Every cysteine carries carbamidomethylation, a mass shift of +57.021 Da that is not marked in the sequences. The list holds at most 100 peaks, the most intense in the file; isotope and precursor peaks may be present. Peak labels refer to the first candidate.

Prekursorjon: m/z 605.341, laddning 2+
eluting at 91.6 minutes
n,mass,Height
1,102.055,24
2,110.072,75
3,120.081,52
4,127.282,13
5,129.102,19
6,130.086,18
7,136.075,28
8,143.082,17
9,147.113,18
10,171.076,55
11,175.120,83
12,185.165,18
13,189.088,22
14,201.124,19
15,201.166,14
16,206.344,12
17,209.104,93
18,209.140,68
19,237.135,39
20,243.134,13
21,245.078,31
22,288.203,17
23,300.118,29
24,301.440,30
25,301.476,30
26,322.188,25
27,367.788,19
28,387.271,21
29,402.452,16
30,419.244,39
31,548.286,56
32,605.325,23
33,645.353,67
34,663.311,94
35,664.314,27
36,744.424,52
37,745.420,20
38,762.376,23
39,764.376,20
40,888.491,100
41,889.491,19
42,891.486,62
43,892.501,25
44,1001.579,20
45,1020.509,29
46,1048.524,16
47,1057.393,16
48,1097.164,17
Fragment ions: 102.055 is imm(E), 110.072 is imm(H), 120.081 is imm(F), 175.120 is y1, 209.104 is b2, 322.188 is b3, 419.244 is b4, 888.491 is b8, 889.491 is b8 iso1, 1001.579 is y8
Interpretation: AHLPLEINFR (very high)
PTMs: none; Theoretical neutral mass: 1208.6666 Da; Bonds covered: 5 of 9; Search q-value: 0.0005; Measured neutral mass: 1208.667 Da; Order not shown by the fragments: A1-H2, L5-N8

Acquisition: Sample origin: Sus scrofa domesticus. Enzyme: trypsin. Measured on Q Exactive HF (HCD).